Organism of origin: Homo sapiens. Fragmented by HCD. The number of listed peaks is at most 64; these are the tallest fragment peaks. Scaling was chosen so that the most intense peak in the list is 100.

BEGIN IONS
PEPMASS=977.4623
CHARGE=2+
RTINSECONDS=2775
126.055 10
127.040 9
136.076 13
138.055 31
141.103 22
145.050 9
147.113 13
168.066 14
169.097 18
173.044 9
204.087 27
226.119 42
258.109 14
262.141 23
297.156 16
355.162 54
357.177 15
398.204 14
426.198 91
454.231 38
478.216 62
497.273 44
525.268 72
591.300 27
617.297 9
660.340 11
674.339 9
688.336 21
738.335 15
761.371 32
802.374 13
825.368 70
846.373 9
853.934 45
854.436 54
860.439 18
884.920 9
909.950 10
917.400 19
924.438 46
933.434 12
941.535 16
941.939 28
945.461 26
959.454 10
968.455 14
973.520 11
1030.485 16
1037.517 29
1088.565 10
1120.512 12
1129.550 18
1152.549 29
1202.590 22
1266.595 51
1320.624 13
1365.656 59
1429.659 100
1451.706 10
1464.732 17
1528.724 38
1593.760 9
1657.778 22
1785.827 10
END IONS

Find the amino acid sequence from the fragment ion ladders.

The precursor's neutral mass is 1952.910 Da, given m/z 977.4623 and charge 2+.

y-ion ladder, read starting at the C-terminus, from H2O plus a proton (19.018):
y1 147.113: +128.095 = K
y2 262.141: +115.028 = D
y4 478.216: +216.075 = maybe D + T, or E + S; order not shown
y5 591.300: +113.084 = L/I
y6 738.335: +147.035 = M(+15.99)
y7 825.368: +87.033 = S
y8 924.438: +99.070 = V
y9 1037.517: +113.079 = L/I
y10 1152.549: +115.032 = D
y11 1266.595: +114.046 = N
y12 1429.659: +163.064 = Y
y13 1528.724: +99.065 = V
y14 1657.778: +129.054 = E
y15 1785.827: +128.049 = Q
What is left from the last y ion to MH+: 168.09 = maybe A + P; order not shown

b-ion series, N-terminus onward, starting at 1.007 (a proton):
b2 169.097: +168.090 = maybe A + P; order not shown
b3 297.156: +128.059 = Q
b4 426.198: +129.042 = E
b5 525.268: +99.070 = V
b6 688.336: +163.068 = Y
b7 802.374: +114.038 = N
b8 917.400: +115.026 = D
b9 1030.485: +113.085 = L/I
b10 1129.550: +99.065 = V

Combined: [gap 168.090]QEVYNDLVSM[Oxidation]L[gap 216.075]DK. These steps give only the mass of each gap. L = Leu or Ile.

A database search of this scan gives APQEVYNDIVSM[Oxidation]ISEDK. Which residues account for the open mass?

- AP: calculated 168.090, observed 168.090
- SE: calculated 216.075, observed 216.075
Peptide mass: 1952.904 Da (calculated).

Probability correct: 99%
What each peak is: imm Y 136.08, a2 141.10, y1 147.11, b2 169.10, int. PQ 226.12, int. QE 258.11, y2 262.14, b3 297.16, int. PQE 355.16, int. QEV 357.18, a4 398.20, b4 426.20, int. PQEV 454.23, y4 478.22, a5 497.27, b5 525.27, y5 591.30, int. PQEVY 617.30, a6 660.34, y6-CH4SO 674.34, b6 688.34, y6 738.34, y7-CH4SO 761.37, b7 802.37, y7 825.37, y8-CH4SO 860.44, y16-CH4SO(2+) 909.95, b8 917.40, y8 924.44, y16-NH3(2+) 933.43, y16(2+) 941.94, prec-CH4SO(2+) 945.46, prec-H2O(2+) 968.46, y9-CH4SO 973.52, b9 1030.49, y9 1037.52, b10 1129.55, y10 1152.55, y11-CH4SO 1202.59, y11 1266.60, y12-CH4SO 1365.66, y12 1429.66, y13-CH4SO 1464.73, y13 1528.72, y14-CH4SO 1593.76, y14 1657.78, y15 1785.83